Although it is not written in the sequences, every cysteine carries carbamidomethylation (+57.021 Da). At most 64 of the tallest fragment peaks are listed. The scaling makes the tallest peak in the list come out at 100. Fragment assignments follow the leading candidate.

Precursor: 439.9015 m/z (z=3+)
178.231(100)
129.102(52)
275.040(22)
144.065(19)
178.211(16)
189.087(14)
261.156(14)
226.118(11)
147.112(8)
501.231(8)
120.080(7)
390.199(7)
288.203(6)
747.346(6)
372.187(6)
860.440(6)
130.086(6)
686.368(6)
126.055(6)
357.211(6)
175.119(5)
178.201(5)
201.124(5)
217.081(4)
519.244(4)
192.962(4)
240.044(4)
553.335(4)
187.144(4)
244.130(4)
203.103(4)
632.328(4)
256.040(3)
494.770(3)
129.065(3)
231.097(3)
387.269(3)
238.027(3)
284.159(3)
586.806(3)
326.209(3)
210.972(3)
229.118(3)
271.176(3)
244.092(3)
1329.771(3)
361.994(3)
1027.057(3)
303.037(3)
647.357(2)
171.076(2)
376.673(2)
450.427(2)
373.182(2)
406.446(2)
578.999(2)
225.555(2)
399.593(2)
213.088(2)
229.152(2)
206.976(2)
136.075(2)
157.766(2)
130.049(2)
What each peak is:
  147.11 y1
  261.16 y2
  390.20 y3
  519.24 y4
  632.33 y5
  747.35 y6
  860.44 y7
  494.77 y8²⁺
  217.08 b2
  686.37 b6
  129.10 y1-H2O
  130.09 y1-NH3
  244.13 y2-NH3
  372.19 y3-H2O
  501.23 y4-H2O
  553.34 b5-H2O
  189.09 a2
  357.21 internal KLD
Peptide: DTIKLDLEENK
Probability: 0.99
Close rivals: none in contention
PTMs: none
Elemental formula: C56H96N14O22
Share of listed intensity explained: 35%
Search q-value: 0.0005
Specificity: one end was not made by the enzyme

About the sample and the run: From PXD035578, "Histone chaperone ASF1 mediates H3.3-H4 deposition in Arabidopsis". This sample is of Arabidopsis thaliana origin. The study asks whether the Arabidopsis histone chaperone ASF1 works with the HIRA (H3.3) or CAF-1 (H3.1) deposition pathway. Immunoprecipitation-mass spectrometry of tagged ASF1A and ASF1B from inflorescences identified interacting proteins, alongside genetic, chromatin and transcriptomic analyses of asf1 mutants. Co-immunoprecipitation of epitope-tagged ASF1 from young inflorescences; urea digestion with Lys-C and trypsin; C18 desalting; 140 min nano-LC gradient on an in-house ReproSil C18 column; Orbitrap Fusion/Lumos MS/MS. Sample conditions: strain: Col-0; method: IP-MS, 140 min gradient, Orbitrap. The digesting enzyme was trypsin. Fragmentation technique: HCD.